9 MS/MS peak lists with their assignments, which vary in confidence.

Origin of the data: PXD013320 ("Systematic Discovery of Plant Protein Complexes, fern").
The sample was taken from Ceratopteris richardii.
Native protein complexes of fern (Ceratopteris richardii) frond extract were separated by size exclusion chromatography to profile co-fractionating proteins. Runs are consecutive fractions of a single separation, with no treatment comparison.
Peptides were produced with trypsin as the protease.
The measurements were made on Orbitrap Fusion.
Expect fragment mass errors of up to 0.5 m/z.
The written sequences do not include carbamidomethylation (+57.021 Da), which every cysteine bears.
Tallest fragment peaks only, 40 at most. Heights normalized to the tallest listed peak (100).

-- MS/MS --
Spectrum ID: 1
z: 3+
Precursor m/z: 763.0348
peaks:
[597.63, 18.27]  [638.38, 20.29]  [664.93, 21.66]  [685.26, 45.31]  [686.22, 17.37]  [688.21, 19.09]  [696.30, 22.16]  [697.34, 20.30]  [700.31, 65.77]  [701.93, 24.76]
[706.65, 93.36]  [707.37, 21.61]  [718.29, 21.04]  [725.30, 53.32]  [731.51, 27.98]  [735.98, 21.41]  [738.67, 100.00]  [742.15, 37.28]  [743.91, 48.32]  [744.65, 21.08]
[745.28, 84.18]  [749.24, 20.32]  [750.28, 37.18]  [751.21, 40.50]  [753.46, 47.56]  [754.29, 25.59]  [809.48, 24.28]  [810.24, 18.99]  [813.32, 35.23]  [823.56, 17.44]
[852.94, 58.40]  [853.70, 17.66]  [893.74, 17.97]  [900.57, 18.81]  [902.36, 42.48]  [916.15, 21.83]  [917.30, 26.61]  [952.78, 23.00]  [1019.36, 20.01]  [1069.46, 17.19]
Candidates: {"IGPDTVSTM[Oxidation]PDAAVEAFLDHGK": 0.90}
Modified residues: oxidation on M9
Monoisotopic mass: 2286.0838 Da
Mass error: -0.5 ppm
Share of listed intensity explained: 23%
Bond coverage: 6 of 21
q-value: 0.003
Annotated peaks: y13^2 (685.26); y20^3 (706.65); b15^2 (751.21); y15^2 (809.48); y16^2 (852.94); y17^2 (902.36)

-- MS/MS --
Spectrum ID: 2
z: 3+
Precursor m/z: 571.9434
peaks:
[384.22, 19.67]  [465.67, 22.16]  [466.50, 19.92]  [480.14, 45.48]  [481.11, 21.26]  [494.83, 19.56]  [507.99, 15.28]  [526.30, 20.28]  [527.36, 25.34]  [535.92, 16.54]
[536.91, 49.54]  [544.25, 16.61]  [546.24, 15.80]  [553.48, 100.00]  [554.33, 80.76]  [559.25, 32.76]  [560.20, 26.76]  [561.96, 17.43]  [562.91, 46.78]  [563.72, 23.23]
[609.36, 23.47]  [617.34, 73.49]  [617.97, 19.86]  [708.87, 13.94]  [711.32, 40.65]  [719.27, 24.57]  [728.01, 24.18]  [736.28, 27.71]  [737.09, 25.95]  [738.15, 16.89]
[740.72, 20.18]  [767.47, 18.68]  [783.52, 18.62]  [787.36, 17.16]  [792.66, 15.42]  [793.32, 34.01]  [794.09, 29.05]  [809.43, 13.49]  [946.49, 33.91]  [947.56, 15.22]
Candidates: {"KLESTAHYSTDFGKE isolated at M+1": 0.99}
Modified residues: none
Monoisotopic mass: 1711.8053 Da
Share of listed intensity explained: 30%
Bond coverage: 7 of 14
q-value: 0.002
Annotated peaks: b7^2 (384.22); b8^2 (465.67); y4 (480.14); b5 (559.25); b11^2 (617.34); b13^2 (719.27); y13^2 (736.28); b7 (767.47); y14^2 (793.32); y8 (946.49); y8 13C (947.56)

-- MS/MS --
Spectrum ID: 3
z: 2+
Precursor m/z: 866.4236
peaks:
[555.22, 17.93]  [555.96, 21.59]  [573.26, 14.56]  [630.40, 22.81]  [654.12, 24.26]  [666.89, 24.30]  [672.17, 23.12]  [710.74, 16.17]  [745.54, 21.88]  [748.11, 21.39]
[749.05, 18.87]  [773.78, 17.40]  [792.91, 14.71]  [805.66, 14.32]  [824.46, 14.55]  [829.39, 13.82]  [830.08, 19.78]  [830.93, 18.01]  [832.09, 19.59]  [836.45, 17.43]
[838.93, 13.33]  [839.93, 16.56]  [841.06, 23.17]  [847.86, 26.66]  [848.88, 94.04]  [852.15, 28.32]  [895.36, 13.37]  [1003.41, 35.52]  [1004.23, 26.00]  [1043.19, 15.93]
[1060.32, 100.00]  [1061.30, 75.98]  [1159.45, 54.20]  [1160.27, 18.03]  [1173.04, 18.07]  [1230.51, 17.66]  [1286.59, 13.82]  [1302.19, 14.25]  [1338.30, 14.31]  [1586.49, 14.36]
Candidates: {"PTDSTAVGPASGSGSDVVK": 0.90}
Modified residues: none
Monoisotopic mass: 1730.8323 Da
Mass error: +0.2 ppm
Share of listed intensity explained: 42%
Bond coverage: 5 of 18
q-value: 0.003
Annotated peaks: b6-H2O (555.22); b6 (573.26); b7-H2O (654.12); b7 (672.17); y8 (748.11); y11 (1003.41); y11 13C (1004.23); y12 (1060.32); y12 13C (1061.30); y13 (1159.45); y13 13C (1160.27); y14 (1230.51)

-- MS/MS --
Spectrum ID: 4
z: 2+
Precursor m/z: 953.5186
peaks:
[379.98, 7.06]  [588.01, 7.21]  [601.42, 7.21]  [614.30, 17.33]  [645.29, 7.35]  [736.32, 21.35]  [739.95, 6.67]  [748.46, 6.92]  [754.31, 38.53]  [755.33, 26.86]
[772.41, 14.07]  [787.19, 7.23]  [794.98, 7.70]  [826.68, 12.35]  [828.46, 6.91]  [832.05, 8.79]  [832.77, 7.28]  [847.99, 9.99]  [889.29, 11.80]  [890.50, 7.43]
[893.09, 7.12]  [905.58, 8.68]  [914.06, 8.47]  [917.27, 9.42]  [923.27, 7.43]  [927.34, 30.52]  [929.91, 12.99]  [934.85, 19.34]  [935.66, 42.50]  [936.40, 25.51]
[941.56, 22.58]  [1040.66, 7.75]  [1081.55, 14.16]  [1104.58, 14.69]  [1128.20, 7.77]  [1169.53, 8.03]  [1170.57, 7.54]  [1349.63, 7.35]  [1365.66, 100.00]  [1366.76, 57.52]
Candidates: {"PQTTIPVEIPQGPSTVNK": 0.85}
Modified residues: none
Monoisotopic mass: 1905.0207 Da
Mass error: +1.0 ppm
Share of listed intensity explained: 34%
Bond coverage: 6 of 17
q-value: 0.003
Annotated peaks: y6 (645.29); y14^2 (739.95); y16-H2O^2 (832.05); y9 (927.34); y10 (1040.66); y11 (1169.53); y13 (1365.66); y13 13C (1366.76)

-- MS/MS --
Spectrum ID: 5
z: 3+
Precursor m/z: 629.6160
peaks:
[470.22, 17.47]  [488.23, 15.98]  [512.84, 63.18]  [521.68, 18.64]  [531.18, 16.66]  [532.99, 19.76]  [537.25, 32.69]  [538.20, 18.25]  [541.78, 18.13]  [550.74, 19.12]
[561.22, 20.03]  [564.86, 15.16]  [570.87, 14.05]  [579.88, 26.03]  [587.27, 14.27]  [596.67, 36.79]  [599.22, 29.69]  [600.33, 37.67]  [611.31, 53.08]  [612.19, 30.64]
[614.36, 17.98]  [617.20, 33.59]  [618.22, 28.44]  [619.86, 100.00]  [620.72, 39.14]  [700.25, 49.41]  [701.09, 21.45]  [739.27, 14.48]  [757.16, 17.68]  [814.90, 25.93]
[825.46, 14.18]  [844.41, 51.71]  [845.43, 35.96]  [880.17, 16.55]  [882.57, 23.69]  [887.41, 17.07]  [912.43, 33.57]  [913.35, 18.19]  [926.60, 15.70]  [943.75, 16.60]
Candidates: {"GAETEPEQTVSSAYDSSK isolated at M+1": 0.90}
Modified residues: none
Monoisotopic mass: 1884.8225 Da
Share of listed intensity explained: 32%
Bond coverage: 6 of 17
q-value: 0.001
Annotated peaks: b5-H2O (470.22); b5 (488.23); b10-H2O^2 (512.84); b10^2 (521.68); y11^2 (587.27); y5 (599.22); y13^2 (700.25); y7-H2O (739.27); y7 (757.16); y15^2 (814.90); y8 (844.41); y8 13C (845.43)

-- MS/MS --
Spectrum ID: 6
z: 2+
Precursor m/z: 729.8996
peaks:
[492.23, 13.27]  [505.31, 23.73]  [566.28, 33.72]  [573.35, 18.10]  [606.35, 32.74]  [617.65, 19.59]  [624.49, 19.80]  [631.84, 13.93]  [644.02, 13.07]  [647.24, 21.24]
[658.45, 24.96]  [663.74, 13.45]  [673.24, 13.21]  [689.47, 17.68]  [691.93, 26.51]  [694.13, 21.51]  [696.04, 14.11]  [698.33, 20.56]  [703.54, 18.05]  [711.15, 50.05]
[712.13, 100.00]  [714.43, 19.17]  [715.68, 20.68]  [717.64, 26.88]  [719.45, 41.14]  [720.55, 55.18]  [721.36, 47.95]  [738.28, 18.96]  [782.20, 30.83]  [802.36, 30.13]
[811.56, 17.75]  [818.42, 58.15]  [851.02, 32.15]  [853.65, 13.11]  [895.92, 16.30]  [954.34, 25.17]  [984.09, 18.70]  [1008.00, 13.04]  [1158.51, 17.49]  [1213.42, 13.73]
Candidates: {"ATQLNIVLTN[Deamidated]GSAR": 0.90}
Modified residues: deamidation on N10
Monoisotopic mass: 1457.7838 Da
Mass error: +0.6 ppm
Share of listed intensity explained: 25%
Bond coverage: 5 of 13
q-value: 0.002
Annotated peaks: y5 (505.31); y6 (606.35); b6-NH3 (624.49); y12^2 (644.02); y7 (719.45); parent-H2O^2 (720.55); y8 (818.42); b8 (853.65)

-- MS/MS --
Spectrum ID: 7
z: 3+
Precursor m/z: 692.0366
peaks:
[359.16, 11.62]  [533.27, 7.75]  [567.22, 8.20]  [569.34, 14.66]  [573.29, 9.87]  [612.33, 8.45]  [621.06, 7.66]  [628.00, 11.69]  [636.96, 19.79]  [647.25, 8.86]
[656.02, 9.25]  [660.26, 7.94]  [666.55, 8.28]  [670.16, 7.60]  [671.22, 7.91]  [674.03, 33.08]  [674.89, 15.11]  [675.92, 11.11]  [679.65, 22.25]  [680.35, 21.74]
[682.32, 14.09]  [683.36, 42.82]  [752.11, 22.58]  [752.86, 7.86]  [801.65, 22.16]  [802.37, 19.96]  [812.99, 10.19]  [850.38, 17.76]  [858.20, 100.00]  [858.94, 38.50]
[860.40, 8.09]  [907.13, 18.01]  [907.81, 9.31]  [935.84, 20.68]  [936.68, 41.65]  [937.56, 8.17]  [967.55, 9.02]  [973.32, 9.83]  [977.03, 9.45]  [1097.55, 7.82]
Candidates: {"MAGVIVNQVAQNGYRPDLK isolated at M+1": 0.99}
Modified residues: none
Monoisotopic mass: 2072.0837 Da
Share of listed intensity explained: 30%
Bond coverage: 5 of 18
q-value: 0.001
Annotated peaks: y5 (628.00); y13^2 (752.11); y14^2 or b15^2 (801.65); b8 (812.99); y15^2 (858.20); b17^2 or y16^2 (907.13); y17^2 (935.84)

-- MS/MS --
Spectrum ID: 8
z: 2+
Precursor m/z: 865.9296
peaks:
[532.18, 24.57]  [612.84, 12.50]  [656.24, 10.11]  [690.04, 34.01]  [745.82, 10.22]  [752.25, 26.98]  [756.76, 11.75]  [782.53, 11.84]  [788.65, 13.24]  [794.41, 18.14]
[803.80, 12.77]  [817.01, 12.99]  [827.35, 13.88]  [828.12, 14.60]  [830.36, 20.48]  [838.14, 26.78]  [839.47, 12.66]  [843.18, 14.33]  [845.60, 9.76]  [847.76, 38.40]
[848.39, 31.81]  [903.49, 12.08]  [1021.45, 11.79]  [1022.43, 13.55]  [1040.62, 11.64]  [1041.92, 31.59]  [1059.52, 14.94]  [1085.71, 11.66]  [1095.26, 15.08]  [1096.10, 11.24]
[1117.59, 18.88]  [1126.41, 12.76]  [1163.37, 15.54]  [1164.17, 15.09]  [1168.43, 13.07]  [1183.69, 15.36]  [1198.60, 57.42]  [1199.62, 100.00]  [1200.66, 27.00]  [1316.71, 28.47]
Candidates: {"SSDEIPVVDLAGLDGDK isolated at M+1": 0.80}
Annotated peaks: b5 (532.18); y13^2 (656.24); b8 (827.35); y9 (903.49); b11 (1126.41); b12 (1183.69); y12 (1198.60)

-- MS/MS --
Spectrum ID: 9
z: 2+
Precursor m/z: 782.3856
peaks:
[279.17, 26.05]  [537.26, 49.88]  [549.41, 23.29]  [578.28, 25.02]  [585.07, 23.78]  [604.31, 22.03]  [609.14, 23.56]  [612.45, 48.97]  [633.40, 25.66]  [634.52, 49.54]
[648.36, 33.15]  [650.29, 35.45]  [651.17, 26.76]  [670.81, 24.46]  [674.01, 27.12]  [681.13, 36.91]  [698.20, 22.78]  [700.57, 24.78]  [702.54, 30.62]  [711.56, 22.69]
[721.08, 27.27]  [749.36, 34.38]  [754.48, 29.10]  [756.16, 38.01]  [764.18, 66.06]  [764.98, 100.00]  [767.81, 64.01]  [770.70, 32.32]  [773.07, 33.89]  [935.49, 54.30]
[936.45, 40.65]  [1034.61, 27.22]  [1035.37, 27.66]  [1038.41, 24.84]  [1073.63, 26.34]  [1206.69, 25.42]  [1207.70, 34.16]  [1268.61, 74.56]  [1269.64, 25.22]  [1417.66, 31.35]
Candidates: {"N[Deamidated]GQDNVSVVIADFGK": 0.45, "NGQDN[Deamidated]VSVVIADFGK": 0.20, "NGQ[Deamidated]DNVSVVIADFGK": 0.15}
The fragments leave the site open.
Annotated peaks for the leading candidate: y5 (537.26); y6-NH3 (633.40); y6 (650.29); b7-H2O (698.20); y7 (749.36); parent-H2O^2 (773.07); y9 (935.49); y9 13C (936.45); y10 (1034.61); b14 (1417.66)